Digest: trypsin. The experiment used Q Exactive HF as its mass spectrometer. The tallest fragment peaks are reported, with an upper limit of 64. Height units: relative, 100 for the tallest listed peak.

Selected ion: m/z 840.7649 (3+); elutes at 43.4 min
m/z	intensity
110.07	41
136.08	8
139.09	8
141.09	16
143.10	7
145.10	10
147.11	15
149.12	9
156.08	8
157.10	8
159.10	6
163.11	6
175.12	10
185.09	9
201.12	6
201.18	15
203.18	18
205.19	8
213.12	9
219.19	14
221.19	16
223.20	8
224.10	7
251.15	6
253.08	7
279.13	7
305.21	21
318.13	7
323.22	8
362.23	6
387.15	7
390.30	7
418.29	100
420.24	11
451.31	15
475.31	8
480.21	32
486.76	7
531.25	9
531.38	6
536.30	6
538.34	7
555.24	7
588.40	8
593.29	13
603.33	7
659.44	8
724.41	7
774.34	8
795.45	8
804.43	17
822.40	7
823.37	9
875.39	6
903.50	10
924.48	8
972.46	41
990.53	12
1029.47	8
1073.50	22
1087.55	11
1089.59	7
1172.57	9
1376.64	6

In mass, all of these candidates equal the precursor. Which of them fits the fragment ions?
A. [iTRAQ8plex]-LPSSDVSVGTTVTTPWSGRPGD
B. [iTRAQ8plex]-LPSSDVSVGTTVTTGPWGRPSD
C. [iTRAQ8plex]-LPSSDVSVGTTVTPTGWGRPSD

Answer: C, [iTRAQ8plex]-LPSSDVSVGTTVTPTGWGRPSD. b and y ion matches: 8 for A, 9 for B and 11 for C.

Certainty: 99%
What each peak is:
  418.29 b1
  972.46 y9
  1073.50 y10
  305.21 whole tag
  804.43 b5
  990.53 b7
  903.50 b6
  531.25 y5
  1172.57 y11
  774.34 y7
  387.15 internal PSSD
  1089.59 b8
  390.30 a1
  318.13 y3
  875.39 y8